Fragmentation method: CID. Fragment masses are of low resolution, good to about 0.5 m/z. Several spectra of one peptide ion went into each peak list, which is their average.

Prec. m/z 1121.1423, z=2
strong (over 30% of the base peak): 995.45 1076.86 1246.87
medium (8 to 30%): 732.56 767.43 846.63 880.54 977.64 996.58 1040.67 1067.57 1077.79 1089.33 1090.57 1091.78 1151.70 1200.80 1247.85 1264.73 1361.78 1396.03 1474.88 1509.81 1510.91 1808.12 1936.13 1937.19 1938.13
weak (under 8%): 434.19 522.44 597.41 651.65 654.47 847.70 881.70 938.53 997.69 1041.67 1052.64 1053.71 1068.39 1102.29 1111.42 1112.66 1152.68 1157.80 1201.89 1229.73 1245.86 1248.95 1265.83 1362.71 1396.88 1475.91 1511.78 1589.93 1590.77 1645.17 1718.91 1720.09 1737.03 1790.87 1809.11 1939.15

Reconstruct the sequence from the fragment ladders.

Neutral mass 2240.270 Da (precursor m/z 1121.1423, 2+).

y ions: C-terminus first, starting mass water plus a proton (19.018):
y2 522.44: +503.42 = tentatively A + K(+304.21), order unknown
y4 732.56: +210.12 = tentatively L/I + P, order unknown
y5 846.63: +114.07 = N
y6 977.64: +131.01 = M
y7 1090.57: +112.93 = L/I
y ion 1246.87: +156.30 = tentatively R, or G + V, order unknown
y ion 1361.78: +114.91 = D
y ion 1474.88: +113.10 = L/I
y ion 1808.12: +333.24 = tentatively F + W, or M(+15.99) + W, order unknown
From the end of the y ladder to the whole peptide (MH+): 433.16 = E with the terminal +304.21

b series read N-terminus first; origin at a proton (1.007):
b1 434.19: +433.18 = E with the terminal +304.21
b2 597.41: +163.22 = Y
b3 654.47: +57.06 = G
b4 767.43: +112.96 = L/I
b5 880.54: +113.11 = L/I
b6 995.45: +114.91 = D
b7 1052.64: +57.19 = G
b8 1151.70: +99.06 = V
b9 1264.73: +113.03 = L/I
b11 1509.81: +245.08 = tentatively M + N, order unknown
b13 1720.09: +210.28 = tentatively L/I + P, order unknown
Last b -> MH+ - H2O (whole peptide): 503.18 = tentatively A + K(+304.21), order unknown

So far the sequence reads [iTRAQ8plex]-EYGLLDGVLMN<gap 210.28><gap 503.42>, with masses in place of the unread parts. Leu and Ile weigh the same, so both are written L.

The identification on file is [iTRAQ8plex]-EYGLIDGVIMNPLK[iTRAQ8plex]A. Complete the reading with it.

The gap of 210.28 is PL, calculated 210.137.
The gap of 503.42 is K[iTRAQ8plex]A, calculated 503.337.
The peptide's calculated mass is 2240.270 Da.

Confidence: almost certain
Ions assigned: 522.44 y2+; 732.56 y4+; 846.63 y5+; 977.64 y6+; 1090.57 y7+; 1246.87 y9+; 1361.78 y10+; 1474.88 y11+; 1808.12 y14+; 434.19 b1+; 597.41 b2+; 654.47 b3+; 767.43 b4+; 880.54 b5+; 995.45 b6+; 1052.64 b7+; 1151.70 b8+; 1264.73 b9+; 1509.81 b11+; 1720.09 b13+; 1076.86 b14++; 1229.73 y9-NH3+; 1589.93 b12-NH3+; 847.70 y5+ 13C; 881.70 b5+ 13C; 996.58 b6+ 13C; 1053.71 b7+ 13C; 1152.68 b8+ 13C; 1247.85 y9+ 13C; 1265.83 b9+ 13C; 1362.71 y10+ 13C; 1475.91 y11+ 13C; 1510.91 b11+ 13C; 1590.77 b12-NH3+ 13C; 1809.11 y14+ 13C